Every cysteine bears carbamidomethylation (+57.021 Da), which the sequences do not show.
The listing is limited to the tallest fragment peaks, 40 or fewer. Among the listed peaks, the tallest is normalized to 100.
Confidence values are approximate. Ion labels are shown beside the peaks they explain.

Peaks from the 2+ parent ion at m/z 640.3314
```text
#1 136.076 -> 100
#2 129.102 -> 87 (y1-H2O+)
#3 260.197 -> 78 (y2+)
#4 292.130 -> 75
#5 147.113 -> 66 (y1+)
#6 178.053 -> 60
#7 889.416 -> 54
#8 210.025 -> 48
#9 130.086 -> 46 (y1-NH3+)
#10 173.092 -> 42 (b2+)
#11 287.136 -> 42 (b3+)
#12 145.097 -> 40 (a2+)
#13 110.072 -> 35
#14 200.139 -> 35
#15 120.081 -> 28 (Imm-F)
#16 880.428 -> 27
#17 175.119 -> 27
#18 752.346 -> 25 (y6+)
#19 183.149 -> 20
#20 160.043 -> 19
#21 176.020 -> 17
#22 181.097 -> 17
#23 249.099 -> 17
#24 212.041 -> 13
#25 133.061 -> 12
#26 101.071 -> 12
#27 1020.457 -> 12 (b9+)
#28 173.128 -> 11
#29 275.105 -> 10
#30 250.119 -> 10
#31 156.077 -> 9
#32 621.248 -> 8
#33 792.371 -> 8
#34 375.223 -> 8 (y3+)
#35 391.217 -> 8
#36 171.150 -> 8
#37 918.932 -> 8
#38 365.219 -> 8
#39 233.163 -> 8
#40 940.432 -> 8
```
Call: TANIKDFDDLK, high
Precursor error: +2.1 ppm | Explained intensity: 41% | Backbone bonds with an ion: 6 of 10

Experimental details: Enzyme: trypsin. Measurements were performed with Orbitrap Fusion as the instrument. The peak lists were processed by MaxQuant, which moves fragments of known charge to their 1+ m/z.